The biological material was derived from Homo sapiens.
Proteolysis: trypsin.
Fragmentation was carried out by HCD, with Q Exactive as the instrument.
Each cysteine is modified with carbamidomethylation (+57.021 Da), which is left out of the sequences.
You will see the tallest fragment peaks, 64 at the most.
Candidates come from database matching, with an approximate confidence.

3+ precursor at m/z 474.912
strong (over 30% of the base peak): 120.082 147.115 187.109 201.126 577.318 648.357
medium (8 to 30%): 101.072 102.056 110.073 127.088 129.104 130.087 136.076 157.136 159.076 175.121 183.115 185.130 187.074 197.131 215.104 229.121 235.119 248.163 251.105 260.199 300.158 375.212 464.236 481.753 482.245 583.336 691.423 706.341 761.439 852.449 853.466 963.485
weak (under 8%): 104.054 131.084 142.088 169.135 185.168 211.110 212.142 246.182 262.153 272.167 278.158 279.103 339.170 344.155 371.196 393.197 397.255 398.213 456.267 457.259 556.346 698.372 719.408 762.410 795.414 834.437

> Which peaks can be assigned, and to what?
101.07 imm. Q | 102.06 imm. E | 110.07 imm. H | 129.10 y1-H2O | 130.09 y1-NH3 | 147.12 y1 | 187.11 a2 | 215.10 b2 | 260.20 y2 | 397.26 y3 | 398.21 y6(2+) | 481.75 y8-H2O(2+) | 482.25 y8-NH3(2+) | 583.34 y4 | 698.37 y5 | 795.41 y6 | 834.44 y7-H2O | 852.45 y7 | 963.49 y8-NH3

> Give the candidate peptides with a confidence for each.
DVEVQGPDWHLK
Confidence: 99%